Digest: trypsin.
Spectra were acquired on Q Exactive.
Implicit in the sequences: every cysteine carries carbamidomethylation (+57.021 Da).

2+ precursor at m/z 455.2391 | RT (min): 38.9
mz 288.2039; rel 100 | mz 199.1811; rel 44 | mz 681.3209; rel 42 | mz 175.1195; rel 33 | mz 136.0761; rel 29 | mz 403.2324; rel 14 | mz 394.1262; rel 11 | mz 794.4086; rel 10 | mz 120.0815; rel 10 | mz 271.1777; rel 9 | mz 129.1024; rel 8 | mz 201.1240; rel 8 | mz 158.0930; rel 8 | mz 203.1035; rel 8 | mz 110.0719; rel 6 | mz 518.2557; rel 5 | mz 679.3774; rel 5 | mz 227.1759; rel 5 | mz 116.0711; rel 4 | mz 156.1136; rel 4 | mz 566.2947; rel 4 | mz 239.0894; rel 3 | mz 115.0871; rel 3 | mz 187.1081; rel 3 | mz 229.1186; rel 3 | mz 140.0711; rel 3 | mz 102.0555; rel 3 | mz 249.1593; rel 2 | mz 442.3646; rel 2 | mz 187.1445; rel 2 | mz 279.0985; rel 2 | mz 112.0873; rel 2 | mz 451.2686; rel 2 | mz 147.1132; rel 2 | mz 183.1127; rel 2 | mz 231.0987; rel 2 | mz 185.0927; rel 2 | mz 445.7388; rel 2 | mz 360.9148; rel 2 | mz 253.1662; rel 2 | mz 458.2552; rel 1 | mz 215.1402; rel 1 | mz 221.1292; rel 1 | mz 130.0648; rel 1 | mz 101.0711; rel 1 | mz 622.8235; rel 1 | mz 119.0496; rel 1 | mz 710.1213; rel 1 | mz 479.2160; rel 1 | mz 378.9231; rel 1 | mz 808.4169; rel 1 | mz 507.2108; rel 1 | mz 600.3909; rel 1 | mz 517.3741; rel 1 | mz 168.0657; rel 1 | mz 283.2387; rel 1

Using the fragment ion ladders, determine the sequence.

From precursor m/z 455.2391 and charge 2+, the neutral mass comes to 908.464 Da.

y-ion series, C-terminus onward, starting at 19.018 (water plus a proton):
y1 175.1195: +156.1017 = R
y3 451.2686: +276.1491 = a gap that may be L/I + Y (this step gives no order)
y4 566.2947: +115.0261 = D
y5 679.3774: +113.0827 = L/I
y6 808.4169: +129.0395 = E
Interval from the last y ion to the full peptide (MH+): 101.05 = T

The steps fix TELD(276.1491 Da)R, where a mass stands for residues that they leave open. Leu and Ile weigh the same, so both are written L.

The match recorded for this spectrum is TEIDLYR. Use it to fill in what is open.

Gap 276.1491 -> LY (276.147)
Total: 908.460 Da calculated, 908.464 Da from the precursor.

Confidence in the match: 95%
Fragment matches:
| m/z | ion |
|---|---|
| 175.1195 | y1 |
| 451.2686 | y3 |
| 566.2947 | y4 |
| 679.3774 | y5 |
| 808.4169 | y6 |
| 231.0987 | b2 |
| 158.0930 | y1-NH3 |
| 203.1035 | a2 |
| 102.0555 | imm(E) |
| 112.0873 | imm(R-NH3) |
| 136.0761 | imm(Y) |
Another precursor seems to contribute: IIYDDIR/2 at m/z 454.25, with b2 227.1759, y2 288.2039, y3 403.2324, y4 518.2557, y5 681.3209, y6 794.4086